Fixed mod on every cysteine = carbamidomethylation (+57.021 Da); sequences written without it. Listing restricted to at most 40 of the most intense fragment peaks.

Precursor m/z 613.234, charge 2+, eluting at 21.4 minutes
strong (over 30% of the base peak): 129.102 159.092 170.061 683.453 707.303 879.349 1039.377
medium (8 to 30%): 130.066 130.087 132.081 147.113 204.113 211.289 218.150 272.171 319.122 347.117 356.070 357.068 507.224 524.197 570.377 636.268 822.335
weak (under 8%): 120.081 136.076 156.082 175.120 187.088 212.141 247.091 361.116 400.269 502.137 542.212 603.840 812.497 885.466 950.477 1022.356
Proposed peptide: WCGDAECEAK, probability 99%
Mods: only the fixed ones
Elemental formula: C49H72N14O19S2
Calculated mass: 1224.4540 Da
Explained intensity: 58%
Backbone bonds with an ion: 8 of 9
Protein: Proline--tRNA ligase 2 (proS2, Q18CD7)
Protein's organism: Clostridioides difficile
Neutral mass: 1224.453 Da
Peptide ends: one end was not made by the enzyme
Assignments:
- 129.102: y1-H2O
- 130.087: y1-NH3
- 147.113: y1
- 159.092: immonium W
- 218.150: y2
- 319.122: a2
- 347.117: b2
- 361.116: AEC internal
- 507.224: y4
- 636.268: y5
- 707.303: y6
- 822.335: y7
- 879.349: y8
- 1022.356: y9-NH3
- 1039.377: y9

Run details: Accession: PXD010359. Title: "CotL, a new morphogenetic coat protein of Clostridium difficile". Organism: Clostridioides difficile 630. The sample: strain: 630; material: spores; extract: total spore proteins, urea 8 M. Proteins were cut into peptides with trypsin. MS2 spectra: HCD, acquired on Q Exactive HF.